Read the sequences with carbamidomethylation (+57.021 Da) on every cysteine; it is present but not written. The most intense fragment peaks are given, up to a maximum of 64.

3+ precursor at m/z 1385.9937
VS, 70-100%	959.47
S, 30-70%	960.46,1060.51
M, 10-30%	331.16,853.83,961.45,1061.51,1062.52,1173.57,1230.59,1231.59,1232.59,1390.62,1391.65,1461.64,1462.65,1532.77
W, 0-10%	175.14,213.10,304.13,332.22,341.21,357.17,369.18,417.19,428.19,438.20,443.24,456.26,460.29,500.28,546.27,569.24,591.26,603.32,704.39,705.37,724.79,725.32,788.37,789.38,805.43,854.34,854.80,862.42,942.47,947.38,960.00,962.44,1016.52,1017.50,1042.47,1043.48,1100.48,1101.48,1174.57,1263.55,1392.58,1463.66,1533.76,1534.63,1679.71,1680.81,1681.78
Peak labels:
mz,ion
959.47,y9
1060.51,y10
1230.59,y12
1390.62,y13
1231.59,y12 13C
331.16,y3
1461.64,y14
1532.77,y15
1391.65,y13 13C
853.83,b15++
1462.65,y14 13C
1173.57,y11
591.26,y5
1680.81,y16 13C
1100.48,b10
304.13,b3
1679.71,y16
1533.76,y15 13C
704.39,y6
862.42,y8
175.14,y1
1263.55,b11
788.37,y7-NH3
1101.48,b10 13C
724.79,b13++
443.24,y4-NH3
546.27,b5
942.47,y9-NH3
805.43,y7
417.19,b4
460.29,y4
705.37,y6 13C
1043.48,y10-NH3
1174.57,y11 13C
1042.47,y10-H2O
Matches: {"DMGIEDPDKVYNAEELASGETVLFAACGITPGTLMEGVR": 0.99}
Modified residues: only the fixed ones
Elemental formula: C178H283N45O63S3
Precursor error: +2.6 ppm
Intensity explained: 64%
Backbone bonds with an ion: 22 of 38
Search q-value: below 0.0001
Protein: D-fructose 1,6-bisphosphatase class 2/sedoheptulose 1,7-bisphosphatase (Tery_0948, Q117I5)
Residues: 269-307
Organism: Trichodesmium erythraeum

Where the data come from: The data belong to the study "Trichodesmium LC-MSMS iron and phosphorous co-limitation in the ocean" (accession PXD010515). Organism(s): Trichodesmium erythraeum IMS101. Proteins were cut into peptides with trypsin. Data were collected on Orbitrap Fusion. Fragment tolerance: 0.5 m/z.